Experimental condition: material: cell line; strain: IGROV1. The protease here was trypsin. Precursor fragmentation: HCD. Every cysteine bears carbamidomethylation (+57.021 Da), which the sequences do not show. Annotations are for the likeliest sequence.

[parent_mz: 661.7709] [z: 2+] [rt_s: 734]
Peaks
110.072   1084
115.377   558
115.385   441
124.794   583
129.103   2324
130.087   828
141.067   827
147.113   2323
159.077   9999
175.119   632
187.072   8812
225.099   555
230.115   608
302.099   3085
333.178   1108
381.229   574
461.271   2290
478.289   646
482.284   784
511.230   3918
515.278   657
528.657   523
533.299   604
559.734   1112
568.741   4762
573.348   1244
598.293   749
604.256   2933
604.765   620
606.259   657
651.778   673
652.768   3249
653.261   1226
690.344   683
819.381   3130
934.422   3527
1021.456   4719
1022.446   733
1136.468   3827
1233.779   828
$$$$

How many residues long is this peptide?
12 amino acid residues.

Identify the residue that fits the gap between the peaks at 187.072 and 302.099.
Measured gap 115.027 versus residue mass 115.027: a match to aspartate (D).

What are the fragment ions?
{"129.103": "y1-H2O", "130.087": "y1-NH3", "147.113": "y1", "159.077": "a2", "187.072": "b2", "302.099": "b3", "333.178": "y3", "461.271": "y4", "511.230": "y9 2+", "559.734": "y10-H2O 2+", "568.741": "y10 2+", "604.256": "y11 2+", "652.768": "p-H2O 2+", "653.261": "p-NH3 2+", "690.344": "y6", "819.381": "y7", "934.422": "y8", "1021.456": "y9", "1136.468": "y10"}

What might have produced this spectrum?
DADSDENDKGEK
Probability correct: 99%